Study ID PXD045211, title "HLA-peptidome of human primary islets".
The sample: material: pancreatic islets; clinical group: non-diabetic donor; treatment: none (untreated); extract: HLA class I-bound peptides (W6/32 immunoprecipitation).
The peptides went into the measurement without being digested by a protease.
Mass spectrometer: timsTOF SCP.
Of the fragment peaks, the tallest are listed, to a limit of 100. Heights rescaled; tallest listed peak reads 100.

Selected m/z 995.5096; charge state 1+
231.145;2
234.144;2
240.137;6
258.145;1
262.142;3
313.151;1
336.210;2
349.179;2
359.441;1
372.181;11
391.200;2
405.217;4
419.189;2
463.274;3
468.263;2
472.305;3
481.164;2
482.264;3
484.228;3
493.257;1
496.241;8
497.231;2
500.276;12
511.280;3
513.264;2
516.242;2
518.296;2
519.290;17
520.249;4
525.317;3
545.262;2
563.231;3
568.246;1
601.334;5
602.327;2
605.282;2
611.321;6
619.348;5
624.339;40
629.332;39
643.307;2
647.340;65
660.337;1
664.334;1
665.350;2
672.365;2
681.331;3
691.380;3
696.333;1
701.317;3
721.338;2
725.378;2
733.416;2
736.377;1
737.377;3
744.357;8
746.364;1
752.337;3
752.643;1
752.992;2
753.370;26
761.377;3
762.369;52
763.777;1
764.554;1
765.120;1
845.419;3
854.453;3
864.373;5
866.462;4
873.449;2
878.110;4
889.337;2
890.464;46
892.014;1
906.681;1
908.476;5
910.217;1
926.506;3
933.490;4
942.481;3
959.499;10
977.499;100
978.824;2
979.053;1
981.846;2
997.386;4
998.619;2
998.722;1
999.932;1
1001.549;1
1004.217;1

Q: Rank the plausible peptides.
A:
1) EIEKFDKS | 0.99

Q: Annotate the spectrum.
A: 977.499 -> precursor-18; 647.340 -> b5; 762.369 -> b6; 890.464 -> b7; 624.339 -> y5; 629.332 -> b5-18; 753.370 -> y6; 519.290 -> int. KFDK; 500.276 -> b4; 372.181 -> b3; 496.241 -> y4; 744.357 -> b6-18; 240.137 -> int. EK-18; 619.348 -> a5; 405.217 -> int. EKF; 520.249 -> int. EKFD; 866.462 -> y7; 482.264 -> b4-18; 234.144 -> y2; 391.200 -> int. KFD; 518.296 -> int. IEKF; 873.449 -> b7-17; 349.179 -> y3; 258.145 -> int. EK

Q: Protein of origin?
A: Thymosin beta-4, Y-chromosomal (TMSB4Y, O14604), residues 9 to 16 (not unique: other genes encoding it, 1).

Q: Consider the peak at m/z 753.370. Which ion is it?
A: m/z 753.370 is labelled y6, which refers to the last 6 residues (EKFDKS), charge 1+.

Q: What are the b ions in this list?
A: b3, b4, b5, b6 and b7.

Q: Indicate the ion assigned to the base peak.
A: It is precursor-18 at m/z 977.499: the whole peptide after loss of water.